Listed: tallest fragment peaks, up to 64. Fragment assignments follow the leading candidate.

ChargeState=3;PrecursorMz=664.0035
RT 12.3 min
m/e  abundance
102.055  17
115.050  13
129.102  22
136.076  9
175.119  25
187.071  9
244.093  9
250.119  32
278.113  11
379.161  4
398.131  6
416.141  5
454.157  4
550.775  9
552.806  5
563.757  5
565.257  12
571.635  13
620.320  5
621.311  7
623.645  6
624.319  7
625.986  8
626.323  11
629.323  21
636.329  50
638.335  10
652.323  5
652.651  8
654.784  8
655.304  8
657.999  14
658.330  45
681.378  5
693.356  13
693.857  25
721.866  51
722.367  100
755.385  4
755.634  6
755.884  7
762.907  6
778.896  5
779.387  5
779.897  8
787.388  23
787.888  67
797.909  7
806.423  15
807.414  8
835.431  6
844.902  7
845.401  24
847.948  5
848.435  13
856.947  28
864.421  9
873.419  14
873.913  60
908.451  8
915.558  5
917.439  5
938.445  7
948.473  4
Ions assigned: [(658.330, "precursor-NH3 3+"), (250.119, "a2"), (856.947, "y14 2+"), (175.119, "y1"), (102.055, "Imm-E"), (806.423, "y13 2+"), (657.999, "precursor-H2O 3+"), (848.435, "y14-NH3 2+"), (571.635, "y14 3+"), (626.323, "y15 3+ iso1"), (278.113, "b2"), (638.335, "y5"), (136.076, "Imm-Y"), (625.986, "y15 3+"), (908.451, "b15 2+"), (797.909, "y13-NH3 2+"), (621.311, "y5-NH3"), (762.907, "y12 2+"), (552.806, "y9 2+"), (681.378, "y11 2+"), (847.948, "y14-H2O 2+"), (379.161, "b3")]
Match: NYTSYKERNPVGSYRR (confidence 90%)
Modified residues: none
Precursor mass error: +3.5 ppm
Matched intensity: 31%
Bond coverage: 8 of 15
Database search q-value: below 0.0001
Organism: Akkermansia muciniphila

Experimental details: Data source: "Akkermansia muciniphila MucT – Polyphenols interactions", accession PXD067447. Organism(s): Akkermansia muciniphila ATCC BAA-835. The sample: strain: MucT (ATCC BAA-835); material: cells; medium: basal medium; treatment: vehicle control; time: 21 h. Proteins were proteolysed with trypsin. Instrument and fragmentation method: Orbitrap Exploris 480, HCD.